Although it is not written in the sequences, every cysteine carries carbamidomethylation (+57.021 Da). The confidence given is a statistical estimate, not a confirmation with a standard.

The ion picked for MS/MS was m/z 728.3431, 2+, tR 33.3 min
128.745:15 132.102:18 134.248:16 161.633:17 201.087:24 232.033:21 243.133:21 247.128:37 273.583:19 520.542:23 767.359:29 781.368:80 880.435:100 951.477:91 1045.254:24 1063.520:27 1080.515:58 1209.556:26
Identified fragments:
132.102	y1
201.087	int(AE)
247.128	y2
781.368	b7
880.435	b8
951.477	b9
1080.515	b10
1209.556	b11
Best hit: IAAHQMEVAEEDL (confidence 99%)
PTMs: none
Formula: C61H98N16O23S
Calculated mass: 1454.6711 Da
Precursor error: +0.3 ppm
Explained intensity: 67%
Source protein: Carbon monoxide dehydrogenase large chain (cutL1, A0A0D8FW69)
Protein's organism: Ferrimicrobium acidiphilum
Termini: one end was not made by the enzyme
Stretches of unproven order: I1-E7

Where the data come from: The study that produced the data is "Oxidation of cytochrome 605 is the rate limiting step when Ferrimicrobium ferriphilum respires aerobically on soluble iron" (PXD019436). Derived from Ferrimicrobium acidiphilum DSM 19497. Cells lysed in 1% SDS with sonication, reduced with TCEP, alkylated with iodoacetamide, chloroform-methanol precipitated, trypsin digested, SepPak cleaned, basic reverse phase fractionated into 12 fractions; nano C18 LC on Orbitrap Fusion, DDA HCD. The digest was prepared with trypsin. Fragmentation was carried out by HCD, with Orbitrap Fusion as the instrument.